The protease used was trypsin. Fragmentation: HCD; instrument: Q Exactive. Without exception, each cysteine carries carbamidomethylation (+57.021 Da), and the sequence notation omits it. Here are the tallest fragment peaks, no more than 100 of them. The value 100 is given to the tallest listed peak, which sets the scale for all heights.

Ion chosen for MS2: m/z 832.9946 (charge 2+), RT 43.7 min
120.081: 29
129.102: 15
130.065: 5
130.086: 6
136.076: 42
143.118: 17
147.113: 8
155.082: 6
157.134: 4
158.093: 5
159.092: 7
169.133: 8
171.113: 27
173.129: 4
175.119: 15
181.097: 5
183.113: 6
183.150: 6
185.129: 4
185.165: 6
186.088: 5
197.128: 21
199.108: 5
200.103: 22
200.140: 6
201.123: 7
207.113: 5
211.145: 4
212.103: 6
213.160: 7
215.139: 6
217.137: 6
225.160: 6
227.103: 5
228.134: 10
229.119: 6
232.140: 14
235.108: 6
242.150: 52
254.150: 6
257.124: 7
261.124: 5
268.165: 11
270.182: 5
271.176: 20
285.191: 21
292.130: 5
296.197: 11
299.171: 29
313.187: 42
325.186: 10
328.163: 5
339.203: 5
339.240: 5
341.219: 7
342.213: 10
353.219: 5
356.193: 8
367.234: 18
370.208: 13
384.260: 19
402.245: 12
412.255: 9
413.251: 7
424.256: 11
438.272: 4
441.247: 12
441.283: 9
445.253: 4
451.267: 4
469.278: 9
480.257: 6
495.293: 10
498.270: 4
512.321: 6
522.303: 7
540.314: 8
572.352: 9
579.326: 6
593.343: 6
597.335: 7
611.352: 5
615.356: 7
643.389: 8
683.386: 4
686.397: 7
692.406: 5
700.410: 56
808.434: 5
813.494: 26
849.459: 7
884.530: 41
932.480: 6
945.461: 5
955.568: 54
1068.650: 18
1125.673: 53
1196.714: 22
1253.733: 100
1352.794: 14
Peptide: LGAAVGAGLAAIGAGIGIGR
Estimated confidence: confident, 99%
PTMs: none; Error: +0.8 ppm; Intensity explained: 61%; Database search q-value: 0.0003; Observed mass: 1663.975 Da
Labelled peaks:
* 1253.733 = y15
* 700.410 = y8
* 955.568 = y11
* 1125.673 = y13
* 242.150 = b3
* 313.187 = b4
* 884.530 = y10
* 299.171 = GAAV internal
* 171.113 = b2
* 813.494 = y9
* 200.103 = GAA internal
* 1196.714 = y14
* 285.191 = a4
* 384.260 = a5
* 1068.650 = y12
* 143.118 = a2
* 175.119 = y1
* 232.140 = y2
* 1352.794 = y16
* 402.245 = y4
* 228.134 = AVG internal
* 412.255 = b5
* 469.278 = b6
* 441.283 = a6
* 572.352 = y6
* 643.389 = y7
* 540.314 = b7
* 597.335 = b8
* 522.303 = b7-H2O
* 341.219 = GIGI internal
* 512.321 = a7
* 579.326 = b8-H2O
* 692.406 = b9-H2O
* 186.088 = GAG internal
* 158.093 = y1-NH3
* 683.386 = y8-NH3
* 157.134 = LA-CO internal
* 185.129 = LA internal
* 451.267 = b6-H2O